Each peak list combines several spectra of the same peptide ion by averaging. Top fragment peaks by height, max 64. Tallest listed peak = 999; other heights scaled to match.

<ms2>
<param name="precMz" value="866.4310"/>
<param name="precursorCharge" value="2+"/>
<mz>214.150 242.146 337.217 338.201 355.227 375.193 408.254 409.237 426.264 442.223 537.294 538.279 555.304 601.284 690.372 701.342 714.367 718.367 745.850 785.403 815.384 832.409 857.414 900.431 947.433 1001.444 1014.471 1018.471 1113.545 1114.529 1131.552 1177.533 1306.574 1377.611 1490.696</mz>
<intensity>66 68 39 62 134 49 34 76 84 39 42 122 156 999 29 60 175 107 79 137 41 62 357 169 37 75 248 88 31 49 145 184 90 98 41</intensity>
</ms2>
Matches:
1. QIIAEYNN[+0.9840]AIPEAER 98%
PTMs: deamidation on N8
Calculated monoisotopic mass: 1730.8475 Da
Explained intensity: 99%
Cleavages seen: 10 of 14
What each peak is: 601.284 y5, 857.414 prec-18^2+, 1014.471 y9, 1177.533 y10, 714.367 y6, 900.431 y8, 555.304 b5, 1131.552 b10, 785.403 y7, 355.227 b3, 538.279 b5-17, 718.367 b6, 1377.611 y12, 1306.574 y11, 1018.471 b9, 426.264 b4, 745.850 y13^2+, 409.237 b4-17, 1001.444 b9-17, 242.146 b2, 214.150 a2, 832.409 b7, 338.201 b3-17, 701.342 b6-17, 375.193 y3, 1114.529 b10-17, 537.294 b5-18, 815.384 b7-17, 1490.696 y13, 337.217 b3-18, 947.433 b8, 408.254 b4-18, 1113.545 b10-18, 690.372 a6

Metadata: The specimen is from Zea mays. For these spectra the fragmentation method was CID.